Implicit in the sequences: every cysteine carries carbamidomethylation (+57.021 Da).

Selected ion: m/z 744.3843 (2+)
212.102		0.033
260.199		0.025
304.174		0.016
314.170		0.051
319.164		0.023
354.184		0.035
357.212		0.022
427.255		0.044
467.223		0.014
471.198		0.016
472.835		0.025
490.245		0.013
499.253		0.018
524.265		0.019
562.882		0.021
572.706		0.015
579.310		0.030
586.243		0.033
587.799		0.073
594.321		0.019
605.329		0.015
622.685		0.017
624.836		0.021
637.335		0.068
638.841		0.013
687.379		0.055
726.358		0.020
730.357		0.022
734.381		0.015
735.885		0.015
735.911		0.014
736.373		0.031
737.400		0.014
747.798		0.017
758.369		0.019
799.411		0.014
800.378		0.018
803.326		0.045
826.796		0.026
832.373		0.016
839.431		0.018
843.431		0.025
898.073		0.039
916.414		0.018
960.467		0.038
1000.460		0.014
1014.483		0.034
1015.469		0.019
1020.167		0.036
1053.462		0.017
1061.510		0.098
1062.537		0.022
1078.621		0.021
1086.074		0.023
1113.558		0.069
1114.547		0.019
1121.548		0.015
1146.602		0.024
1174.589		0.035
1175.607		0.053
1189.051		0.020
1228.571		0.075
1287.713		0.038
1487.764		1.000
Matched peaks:
| m/z | ion |
|---|---|
| 260.199 | y2 |
| 758.369 | y6 |
| 960.467 | y8 |
| 1061.510 | y9 |
| 1174.589 | y10 |
| 587.799 | y10(2+) |
| 637.335 | y11(2+) |
| 314.170 | b3 |
| 427.255 | b4 |
| 1228.571 | b11 |
| 357.212 | y3-18 |
| 1487.764 | precursor |
Top hit: DVVLTTTFVDDIK and a sodium ion in place of a proton (+21.982 Da), position not fixed by the fragments (very likely, 90%)
Protein: Complement component C9 (C9, P02748)
Protein positions: 312-324
Organism: Homo sapiens

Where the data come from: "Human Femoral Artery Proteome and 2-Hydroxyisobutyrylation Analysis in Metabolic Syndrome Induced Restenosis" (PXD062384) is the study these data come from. Derived from Homo sapiens. Proteins were subjected to digestion with trypsin. Analysis was carried out on timsTOF Pro. Multiply charged fragments may be listed at their singly charged m/z, since the data were charge-deconvoluted.